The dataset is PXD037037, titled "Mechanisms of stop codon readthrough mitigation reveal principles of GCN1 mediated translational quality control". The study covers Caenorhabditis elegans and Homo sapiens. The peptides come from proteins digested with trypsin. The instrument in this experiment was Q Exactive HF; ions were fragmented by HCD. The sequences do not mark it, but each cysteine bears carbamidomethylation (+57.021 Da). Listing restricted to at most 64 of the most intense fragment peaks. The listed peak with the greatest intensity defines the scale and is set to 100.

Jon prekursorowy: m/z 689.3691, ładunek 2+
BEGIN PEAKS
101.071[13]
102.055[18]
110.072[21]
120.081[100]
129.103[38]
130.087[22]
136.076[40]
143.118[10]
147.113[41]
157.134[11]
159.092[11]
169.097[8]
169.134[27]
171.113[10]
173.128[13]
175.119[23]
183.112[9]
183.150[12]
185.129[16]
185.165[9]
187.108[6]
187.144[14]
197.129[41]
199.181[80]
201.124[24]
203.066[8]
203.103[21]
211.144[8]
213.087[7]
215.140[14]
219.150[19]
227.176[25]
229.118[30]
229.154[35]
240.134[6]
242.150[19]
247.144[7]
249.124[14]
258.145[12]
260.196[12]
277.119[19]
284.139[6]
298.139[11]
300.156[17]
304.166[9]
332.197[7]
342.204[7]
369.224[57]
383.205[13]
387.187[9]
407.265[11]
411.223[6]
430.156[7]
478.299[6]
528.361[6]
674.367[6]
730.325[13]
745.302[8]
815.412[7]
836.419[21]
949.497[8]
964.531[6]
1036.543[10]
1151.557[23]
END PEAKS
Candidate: LLN(+0.98)SIDENAFLK, high, 99%
Mods: deamidation on N3 | Molecular formula: C62H100N14O21 | Precursor mass error: +3.6 ppm | Explained intensity: 39% | Cleavages seen: 8 of 11 | Source protein: CUB_2 domain-containing protein (hpo-6, Q95Y17) | Measured neutral mass: 1376.724 Da | Residues whose order the peaks leave open: D6-N8
Peak identities:
147.113	y1
260.196	y2
407.265	y3
478.299	y4
836.419	y7
949.497	y8
1036.543	y9
1151.557	y10
227.176	b2
342.204	b3
129.103	y1-H2O
130.087	y1-NH3
411.223	b4-H2O
199.181	a2
332.197	internal AFL
430.156	internal DENA
102.055	imm E
120.081	imm F